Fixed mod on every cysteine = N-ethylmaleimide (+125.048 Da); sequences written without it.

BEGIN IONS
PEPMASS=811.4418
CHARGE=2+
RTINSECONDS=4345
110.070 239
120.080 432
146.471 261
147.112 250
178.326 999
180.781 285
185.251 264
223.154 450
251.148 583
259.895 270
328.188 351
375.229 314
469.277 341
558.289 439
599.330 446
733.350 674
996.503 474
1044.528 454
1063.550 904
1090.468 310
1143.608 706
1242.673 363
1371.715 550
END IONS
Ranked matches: {"HIEVGDGLDVLVVEK": "very likely, 90%"}
Modifications: none
Molecular formula: C72H120N18O24
Theoretical neutral mass: 1620.8723 Da
Share of listed intensity explained: 33%
Backbone bonds with an ion: 5 of 14
Stretches of unproven order: H1-I2, G5-V12, V13-E14
Assignments:
mz,ion
110.070,imm. H
147.112,y1
223.154,a2
251.148,b2
375.229,y3
1143.608,y11
1242.673,y12
1371.715,y13

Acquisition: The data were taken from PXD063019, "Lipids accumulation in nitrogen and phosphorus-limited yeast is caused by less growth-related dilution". Organisms in this study: Yarrowia lipolytica and Rhodotorula toruloides. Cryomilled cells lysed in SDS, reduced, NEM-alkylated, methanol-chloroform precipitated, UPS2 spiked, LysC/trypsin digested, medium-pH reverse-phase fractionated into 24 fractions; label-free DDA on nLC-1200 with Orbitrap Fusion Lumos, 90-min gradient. Sample conditions: strain: IFO0880; material: cells; method: label-free data-dependent acquisition, Orbitrap Fusion Lumos. The peptides come from proteins digested with trypsin. The technique used to fragment the peptides was HCD.